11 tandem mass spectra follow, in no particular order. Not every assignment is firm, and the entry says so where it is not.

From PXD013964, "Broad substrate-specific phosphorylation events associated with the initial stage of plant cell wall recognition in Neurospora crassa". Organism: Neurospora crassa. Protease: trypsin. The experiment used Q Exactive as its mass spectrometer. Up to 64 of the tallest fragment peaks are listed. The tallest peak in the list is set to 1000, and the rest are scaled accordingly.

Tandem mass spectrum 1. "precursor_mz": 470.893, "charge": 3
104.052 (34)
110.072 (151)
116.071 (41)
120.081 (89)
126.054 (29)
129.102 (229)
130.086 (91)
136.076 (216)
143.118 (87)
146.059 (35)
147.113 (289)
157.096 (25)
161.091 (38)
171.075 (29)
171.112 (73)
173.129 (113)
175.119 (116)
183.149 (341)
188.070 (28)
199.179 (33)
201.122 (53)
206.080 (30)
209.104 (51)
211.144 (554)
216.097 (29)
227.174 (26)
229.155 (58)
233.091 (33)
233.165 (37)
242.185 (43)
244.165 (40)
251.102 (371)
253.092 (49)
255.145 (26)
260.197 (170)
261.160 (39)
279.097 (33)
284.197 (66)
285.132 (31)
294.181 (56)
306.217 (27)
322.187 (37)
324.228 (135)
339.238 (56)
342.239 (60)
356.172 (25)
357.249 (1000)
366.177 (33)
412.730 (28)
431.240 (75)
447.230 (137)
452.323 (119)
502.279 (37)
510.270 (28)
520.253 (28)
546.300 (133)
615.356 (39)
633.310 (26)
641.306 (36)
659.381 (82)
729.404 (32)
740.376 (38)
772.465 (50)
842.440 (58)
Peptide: DYTSNTNLAHFK (firm)
Theoretical neutral mass: 1409.6575 Da
Bonds covered: 7 of 11
Protein: Ribosomal RNA-processing protein 12 (NCU01675, Q1K5H7)
Annotation:
147.113	y(1)
294.181	y(2)
431.240	y(3)
502.279	y(4)
615.356	y(5)
729.404	y(6)
279.097	b(2)
129.102	y(1)-18
130.086	y(1)-17
251.102	a(2)
322.187	LAH internal
356.172	AHF internal
110.072	imm H
120.081	imm F
136.076	imm Y

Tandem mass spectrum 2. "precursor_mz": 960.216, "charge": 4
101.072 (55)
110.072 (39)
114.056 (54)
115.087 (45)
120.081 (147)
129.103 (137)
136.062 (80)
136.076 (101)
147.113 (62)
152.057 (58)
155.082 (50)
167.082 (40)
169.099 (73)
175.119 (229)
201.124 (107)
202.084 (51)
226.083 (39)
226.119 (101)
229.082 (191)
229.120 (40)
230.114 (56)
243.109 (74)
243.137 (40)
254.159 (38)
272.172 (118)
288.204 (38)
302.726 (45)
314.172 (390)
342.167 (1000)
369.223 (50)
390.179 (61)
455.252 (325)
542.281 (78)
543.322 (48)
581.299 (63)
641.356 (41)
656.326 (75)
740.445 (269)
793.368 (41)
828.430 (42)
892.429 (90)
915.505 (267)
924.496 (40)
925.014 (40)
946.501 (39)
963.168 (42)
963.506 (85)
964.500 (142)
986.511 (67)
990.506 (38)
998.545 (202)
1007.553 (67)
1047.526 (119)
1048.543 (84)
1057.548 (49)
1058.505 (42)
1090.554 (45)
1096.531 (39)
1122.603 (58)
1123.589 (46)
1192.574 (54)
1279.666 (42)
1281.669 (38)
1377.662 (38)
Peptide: (+42.01)-ADLLSGGVGPATSNGHAVPS(+79.97)PRPTVPSQTGS(+79.97)PQQVIR (fair); else (+42.01)-ADLLSGGVGPATSNGHAVPS(+79.97)PRPTVPSQT(+79.97)GSPQQVIR (speculative); else (+42.01)-ADLLSGGVGPATSNGHAVPS(+79.97)PRPTVPS(+79.97)QTGSPQQVIR (speculative)
Same sequence; the site is what is uncertain.
Annotation, assuming the first:
175.119	y(1)
288.204	y(2)
740.445	y(6)
1377.662	y(12)
964.500	y(17)^2+
1096.531	y(19)^2+
114.056	b(1)
229.082	b(2)
342.167	b(3)
455.252	b(4)
542.281	b(5)
656.326	b(7)
1279.666	y(12)-98
915.505	y(17)-98^2+
1047.526	y(19)-98^2+
581.299	b(6)-18
314.172	a(3)
155.082	GP internal
169.099	PA internal
201.124	LS internal
202.084	SN internal
226.119	PQ internal
229.120	DL internal
230.114	QT internal
101.072	imm Q
110.072	imm H

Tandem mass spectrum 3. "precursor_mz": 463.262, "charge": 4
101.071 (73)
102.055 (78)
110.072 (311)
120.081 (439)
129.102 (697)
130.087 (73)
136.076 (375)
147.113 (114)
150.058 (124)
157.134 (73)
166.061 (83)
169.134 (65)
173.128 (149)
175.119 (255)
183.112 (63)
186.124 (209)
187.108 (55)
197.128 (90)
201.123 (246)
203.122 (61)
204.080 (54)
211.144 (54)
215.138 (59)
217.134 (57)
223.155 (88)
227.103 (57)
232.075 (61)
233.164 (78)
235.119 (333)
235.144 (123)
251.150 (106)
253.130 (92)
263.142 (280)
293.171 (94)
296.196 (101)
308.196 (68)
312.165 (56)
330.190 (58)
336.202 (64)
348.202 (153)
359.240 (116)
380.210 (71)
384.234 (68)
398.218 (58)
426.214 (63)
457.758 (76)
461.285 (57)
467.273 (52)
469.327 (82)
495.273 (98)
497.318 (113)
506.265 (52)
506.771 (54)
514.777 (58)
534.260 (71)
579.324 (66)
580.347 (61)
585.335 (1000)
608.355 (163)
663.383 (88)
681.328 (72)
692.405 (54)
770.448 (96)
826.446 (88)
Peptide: IPHIFLTNGSGKPELAR (firm)
Theoretical neutral mass: 1849.0210 Da
Bonds covered: 10 of 16
Protein: HAD-superfamily hydrolase (cut-1, V5IM63)
Annotation:
175.119	y(1)
359.240	y(3)
585.335	y(5)
293.171	y(5)^2+
770.448	y(7)
457.758	y(9)^2+
514.777	y(10)^2+
211.144	b(2)
348.202	b(3)
461.285	b(4)
608.355	b(5)
506.265	y(10)-17^2+
330.190	b(3)-18
398.218	HIF internal
495.273	PHIF internal
102.055	imm E
110.072	imm H
120.081	imm F
506.771	y(10)-17^2+ isotope

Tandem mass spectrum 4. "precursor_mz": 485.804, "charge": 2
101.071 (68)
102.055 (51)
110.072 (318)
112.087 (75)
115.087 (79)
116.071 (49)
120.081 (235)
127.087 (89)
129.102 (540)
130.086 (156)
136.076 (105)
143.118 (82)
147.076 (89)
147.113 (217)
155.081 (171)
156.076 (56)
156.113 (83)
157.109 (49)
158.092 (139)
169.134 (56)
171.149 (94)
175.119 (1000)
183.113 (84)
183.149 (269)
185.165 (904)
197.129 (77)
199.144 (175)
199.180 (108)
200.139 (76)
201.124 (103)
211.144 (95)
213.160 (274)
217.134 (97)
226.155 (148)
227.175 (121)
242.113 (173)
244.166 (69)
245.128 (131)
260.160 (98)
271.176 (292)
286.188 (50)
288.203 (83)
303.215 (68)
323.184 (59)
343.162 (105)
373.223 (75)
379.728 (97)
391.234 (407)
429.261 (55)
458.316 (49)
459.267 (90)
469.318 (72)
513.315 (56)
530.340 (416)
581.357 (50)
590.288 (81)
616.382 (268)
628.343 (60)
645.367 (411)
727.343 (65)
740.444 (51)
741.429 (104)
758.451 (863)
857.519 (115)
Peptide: LVLDNIKR (firm)
Theoretical neutral mass: 969.5971 Da
Bonds covered: 6 of 7
Protein: Small ribosomal subunit protein uS13m (sws2, Q7S2C2)
Annotation:
175.119	y(1)
303.215	y(2)
530.340	y(4)
645.367	y(5)
323.184	y(5)^2+
758.451	y(6)
379.728	y(6)^2+
857.519	y(7)
429.261	y(7)^2+
213.160	b(2)
157.109	y(1)-18
158.092	y(1)-17
286.188	y(2)-17
513.315	y(4)-17
628.343	y(5)-17
740.444	y(6)-18
741.429	y(6)-17
185.165	a(2)
343.162	LDN internal
112.087	imm R-17

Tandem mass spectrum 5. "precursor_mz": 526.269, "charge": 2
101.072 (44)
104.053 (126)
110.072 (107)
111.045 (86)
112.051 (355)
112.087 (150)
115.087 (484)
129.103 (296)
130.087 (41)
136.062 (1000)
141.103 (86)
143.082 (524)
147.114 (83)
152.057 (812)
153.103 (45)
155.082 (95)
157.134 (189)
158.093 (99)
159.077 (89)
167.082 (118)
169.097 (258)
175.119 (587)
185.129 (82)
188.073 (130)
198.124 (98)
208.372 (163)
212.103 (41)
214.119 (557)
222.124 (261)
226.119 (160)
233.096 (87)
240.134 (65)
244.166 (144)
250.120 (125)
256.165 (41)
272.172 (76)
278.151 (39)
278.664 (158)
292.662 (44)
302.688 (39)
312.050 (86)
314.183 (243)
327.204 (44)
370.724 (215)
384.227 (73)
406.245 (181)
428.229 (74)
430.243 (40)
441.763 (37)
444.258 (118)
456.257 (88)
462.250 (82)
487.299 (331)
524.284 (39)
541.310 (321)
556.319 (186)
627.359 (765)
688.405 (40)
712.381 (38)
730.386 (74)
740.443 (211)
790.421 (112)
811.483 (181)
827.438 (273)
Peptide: AAALAS(+79.97)PSKR (firm)
Theoretical neutral mass: 1050.5223 Da
Bonds covered: 5 of 9
Protein: Telomeric single stranded DNA binding POT1/Cdc13 domain-containing protein (NCU03754, Q1K7C0)
Annotation:
175.119	y(1)
487.299	y(4)
143.082	b(2)
214.119	b(3)
327.204	b(4)
158.093	y(1)-17
556.319	y(5)-98
278.664	y(5)-98^2+
627.359	y(6)-98
314.183	y(6)-98^2+
740.443	y(7)-98
370.724	y(7)-98^2+
811.483	y(8)-98
406.245	y(8)-98^2+
441.763	y(9)-98^2+
115.087	a(2)
157.134	AL-28 internal
185.129	AL internal
256.165	AAL internal
112.087	imm R-17

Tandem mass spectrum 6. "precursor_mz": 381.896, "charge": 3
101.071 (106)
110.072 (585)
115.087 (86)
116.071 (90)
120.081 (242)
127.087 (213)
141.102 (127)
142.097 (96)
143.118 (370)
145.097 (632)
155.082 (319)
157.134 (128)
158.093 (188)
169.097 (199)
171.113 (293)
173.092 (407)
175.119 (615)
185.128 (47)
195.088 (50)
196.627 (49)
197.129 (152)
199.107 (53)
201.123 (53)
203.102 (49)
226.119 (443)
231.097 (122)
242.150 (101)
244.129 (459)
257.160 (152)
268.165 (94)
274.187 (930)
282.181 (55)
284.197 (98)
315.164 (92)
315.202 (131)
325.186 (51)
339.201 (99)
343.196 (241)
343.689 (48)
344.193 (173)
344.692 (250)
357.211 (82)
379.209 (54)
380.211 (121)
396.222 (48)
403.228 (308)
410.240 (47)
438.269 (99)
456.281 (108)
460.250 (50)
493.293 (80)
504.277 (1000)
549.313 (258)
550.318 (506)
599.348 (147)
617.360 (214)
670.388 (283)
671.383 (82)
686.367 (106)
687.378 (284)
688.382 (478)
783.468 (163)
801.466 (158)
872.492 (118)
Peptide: TAAVLALTEVR (firm)
Theoretical neutral mass: 1142.6659 Da
Bonds covered: 9 of 10
Protein: 60S ribosomal protein L8 (NCU04779, Q7S630)
Annotation:
175.119	y(1)
274.187	y(2)
403.228	y(3)
504.277	y(4)
617.360	y(5)
173.092	b(2)
244.129	b(3)
343.196	b(4)
456.281	b(5)
158.093	y(1)-17
257.160	y(2)-17
599.348	y(5)-18
670.388	y(6)-18
783.468	y(7)-18
155.082	b(2)-18
226.119	b(3)-18
325.186	b(4)-18
438.269	b(5)-18
145.097	a(2)
315.202	a(4)
143.118	AV-28 internal
157.134	LA-28 internal
171.113	AV internal
185.128	LA internal
203.102	TE-28 internal
231.097	TE internal
242.150	AAV internal
284.197	AVL internal

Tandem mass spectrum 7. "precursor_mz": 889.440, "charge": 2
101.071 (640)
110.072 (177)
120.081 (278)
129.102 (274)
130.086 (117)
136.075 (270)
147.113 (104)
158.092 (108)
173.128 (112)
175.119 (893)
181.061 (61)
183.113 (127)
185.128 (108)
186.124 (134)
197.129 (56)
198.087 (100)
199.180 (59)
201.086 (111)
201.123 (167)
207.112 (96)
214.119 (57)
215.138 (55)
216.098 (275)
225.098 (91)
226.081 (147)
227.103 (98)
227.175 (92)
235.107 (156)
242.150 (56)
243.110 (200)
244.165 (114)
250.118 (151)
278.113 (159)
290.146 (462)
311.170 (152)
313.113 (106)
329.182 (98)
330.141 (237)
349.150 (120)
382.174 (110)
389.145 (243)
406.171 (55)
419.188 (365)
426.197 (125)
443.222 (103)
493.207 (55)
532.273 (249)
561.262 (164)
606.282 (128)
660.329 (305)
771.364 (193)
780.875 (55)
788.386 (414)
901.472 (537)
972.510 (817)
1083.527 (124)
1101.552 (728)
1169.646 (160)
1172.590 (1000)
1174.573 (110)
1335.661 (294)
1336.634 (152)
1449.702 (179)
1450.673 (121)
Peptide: LSQNYAEALQQIEDR (firm)
Theoretical neutral mass: 1776.8642 Da
Bonds covered: 13 of 14
Protein: Protein MAK16 (NCU04150, Q7S7U0)
Annotation:
175.119	y(1)
290.146	y(2)
419.188	y(3)
532.273	y(4)
660.329	y(5)
788.386	y(6)
901.472	y(7)
972.510	y(8)
1101.552	y(9)
1172.590	y(10)
1335.661	y(11)
1449.702	y(12)
201.123	b(2)
329.182	b(3)
443.222	b(4)
606.282	b(5)
158.092	y(1)-17
771.364	y(6)-17
780.875	y(13)-17^2+
183.113	b(2)-18
311.170	b(3)-18
426.197	b(4)-17
173.128	a(2)
185.128	AL internal
198.087	SQ-18 internal
201.086	AE internal
207.112	YA-28 internal
216.098	SQ internal
235.107	YA internal
242.150	LQ internal
243.110	QN internal
250.118	NY-28 internal
278.113	NY internal
330.141	SQN internal
349.150	NYA internal
406.171	QNY internal
493.207	SQNY internal
101.071	imm Q
136.075	imm Y

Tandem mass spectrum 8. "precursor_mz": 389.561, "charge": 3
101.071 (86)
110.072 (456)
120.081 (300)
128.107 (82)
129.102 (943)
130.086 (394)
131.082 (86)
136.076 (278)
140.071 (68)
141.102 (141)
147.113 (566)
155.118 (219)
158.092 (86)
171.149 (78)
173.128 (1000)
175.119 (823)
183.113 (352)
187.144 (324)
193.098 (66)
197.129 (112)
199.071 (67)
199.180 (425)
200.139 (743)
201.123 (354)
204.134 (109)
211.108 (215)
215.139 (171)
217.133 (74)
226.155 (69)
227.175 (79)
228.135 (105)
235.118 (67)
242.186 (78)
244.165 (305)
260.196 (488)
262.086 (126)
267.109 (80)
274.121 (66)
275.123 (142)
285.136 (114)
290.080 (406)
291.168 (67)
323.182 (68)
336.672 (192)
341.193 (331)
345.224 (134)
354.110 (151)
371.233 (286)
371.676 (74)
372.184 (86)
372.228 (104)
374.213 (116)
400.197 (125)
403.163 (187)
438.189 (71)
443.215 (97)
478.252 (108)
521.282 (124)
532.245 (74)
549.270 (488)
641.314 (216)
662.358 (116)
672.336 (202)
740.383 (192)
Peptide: LITVVYHHGK (firm)
Theoretical neutral mass: 1165.6608 Da
Bonds covered: 7 of 9
Protein: ubiquitinyl hydrolase 1 (NCU04333, Q7S728)
Annotation:
147.113	y(1)
204.134	y(2)
341.193	y(3)
478.252	y(4)
641.314	y(5)
740.383	y(6)
227.175	b(2)
129.102	y(1)-18
130.086	y(1)-17
323.182	y(3)-18
199.180	a(2)
400.197	VYH internal
438.189	YHH internal
110.072	imm H
136.076	imm Y

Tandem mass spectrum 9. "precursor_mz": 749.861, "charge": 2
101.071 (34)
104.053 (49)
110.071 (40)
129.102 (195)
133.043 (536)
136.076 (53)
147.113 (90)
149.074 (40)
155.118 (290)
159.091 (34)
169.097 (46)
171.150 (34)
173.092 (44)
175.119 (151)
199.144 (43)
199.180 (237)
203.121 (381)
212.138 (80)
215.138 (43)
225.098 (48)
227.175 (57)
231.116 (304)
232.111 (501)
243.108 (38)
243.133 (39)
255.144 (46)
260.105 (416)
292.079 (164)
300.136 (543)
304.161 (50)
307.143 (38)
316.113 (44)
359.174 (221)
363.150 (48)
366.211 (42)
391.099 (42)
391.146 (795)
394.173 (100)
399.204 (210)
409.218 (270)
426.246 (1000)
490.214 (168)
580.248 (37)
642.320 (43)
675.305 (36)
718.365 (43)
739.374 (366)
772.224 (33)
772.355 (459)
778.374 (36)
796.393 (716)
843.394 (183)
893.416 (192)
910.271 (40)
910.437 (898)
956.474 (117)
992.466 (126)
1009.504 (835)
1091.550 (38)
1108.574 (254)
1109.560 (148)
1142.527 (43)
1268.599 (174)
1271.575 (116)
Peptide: VMC(+57.02)VVNGPSEPGPR (firm)
Theoretical neutral mass: 1497.7068 Da
Bonds covered: 9 of 13
Protein: Exosome complex exonuclease RRP41 (NCU00812, Q7SEC2)
Annotation:
175.119	y(1)
426.246	y(4)
642.320	y(6)
739.374	y(7)
796.393	y(8)
910.437	y(9)
1009.504	y(10)
1108.574	y(11)
1268.599	y(12)
231.116	b(2)
391.146	b(3)
490.214	b(4)
255.144	y(2)-17
409.218	y(4)-17
893.416	y(9)-17
1091.550	y(11)-17
203.121	a(2)
363.150	a(3)
171.150	VV-28 internal
199.144	VV internal
232.111	C(+57.02)V-28 internal
260.105	C(+57.02)V internal
292.079	MC(+57.02) internal
359.174	C(+57.02)VV internal
104.053	imm M
133.043	imm C(cam)

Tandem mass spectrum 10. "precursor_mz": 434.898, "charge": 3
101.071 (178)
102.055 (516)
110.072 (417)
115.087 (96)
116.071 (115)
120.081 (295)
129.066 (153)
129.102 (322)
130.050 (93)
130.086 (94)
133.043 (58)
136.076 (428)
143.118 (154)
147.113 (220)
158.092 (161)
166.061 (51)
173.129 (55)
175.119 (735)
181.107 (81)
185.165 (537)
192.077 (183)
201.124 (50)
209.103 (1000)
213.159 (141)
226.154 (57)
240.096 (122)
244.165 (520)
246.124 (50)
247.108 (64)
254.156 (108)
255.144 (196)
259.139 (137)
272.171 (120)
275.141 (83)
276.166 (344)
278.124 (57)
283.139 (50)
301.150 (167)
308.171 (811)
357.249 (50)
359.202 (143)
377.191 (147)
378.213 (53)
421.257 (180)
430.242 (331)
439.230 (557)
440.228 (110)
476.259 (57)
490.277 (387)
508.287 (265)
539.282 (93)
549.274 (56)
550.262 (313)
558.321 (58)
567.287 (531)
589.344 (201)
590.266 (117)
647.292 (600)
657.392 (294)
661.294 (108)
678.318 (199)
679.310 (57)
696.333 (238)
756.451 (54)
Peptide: AHVLSVEQYTR (firm)
Theoretical neutral mass: 1301.6728 Da
Bonds covered: 9 of 10
Protein: Multifunctional protein pyr-3 (pyr-3, Q7S8A6)
Annotation:
175.119	y(1)
276.166	y(2)
439.230	y(3)
567.287	y(4)
696.333	y(5)
209.103	b(2)
308.171	b(3)
421.257	b(4)
508.287	b(5)
158.092	y(1)-17
259.139	y(2)-17
549.274	y(4)-18
550.262	y(4)-17
275.141	y(4)-18^2+
678.318	y(5)-18
679.310	y(5)-17
539.282	y(9)-17^2+
490.277	b(5)-18
589.344	b(6)-18
181.107	a(2)
173.129	LS-28 internal
185.165	VL-28 internal
201.124	LS internal
213.159	VL internal
101.071	imm Q
102.055	imm E
110.072	imm H
136.076	imm Y

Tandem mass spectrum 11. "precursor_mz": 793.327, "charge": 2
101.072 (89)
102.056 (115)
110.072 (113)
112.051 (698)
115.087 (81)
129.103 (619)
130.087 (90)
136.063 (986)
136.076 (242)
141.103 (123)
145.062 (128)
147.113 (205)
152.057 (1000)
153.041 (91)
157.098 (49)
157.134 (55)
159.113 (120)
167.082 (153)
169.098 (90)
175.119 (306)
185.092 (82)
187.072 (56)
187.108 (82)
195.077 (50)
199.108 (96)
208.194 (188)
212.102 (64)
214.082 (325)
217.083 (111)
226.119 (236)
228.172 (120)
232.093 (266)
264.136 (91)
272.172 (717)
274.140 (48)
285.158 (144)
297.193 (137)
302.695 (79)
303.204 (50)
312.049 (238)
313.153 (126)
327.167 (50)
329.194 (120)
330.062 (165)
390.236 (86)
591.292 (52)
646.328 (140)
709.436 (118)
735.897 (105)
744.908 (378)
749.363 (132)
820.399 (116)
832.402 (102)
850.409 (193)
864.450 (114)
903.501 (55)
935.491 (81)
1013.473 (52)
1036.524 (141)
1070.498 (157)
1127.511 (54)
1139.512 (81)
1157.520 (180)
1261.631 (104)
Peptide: SGSVSGYTSAYSS(+79.97)PR (good); else SGSVSGYTSAYS(+79.97)SPR (speculative)
Same sequence; the site is what is uncertain.
Theoretical neutral mass: 1584.6457 Da
Bonds covered: 4 of 14
Protein: Vegetative cell wall protein gp1 (NCU05508, V5ILG4)
Annotation, assuming the first:
175.119	y(1)
272.172	y(2)
145.062	b(2)
232.093	b(3)
591.292	y(5)-98
749.363	y(7)-98
850.409	y(8)-98
1013.473	y(9)-98
1070.498	y(10)-98
1157.520	y(11)-98
214.082	b(3)-18
313.153	b(4)-18
274.140	SVS internal
136.076	imm Y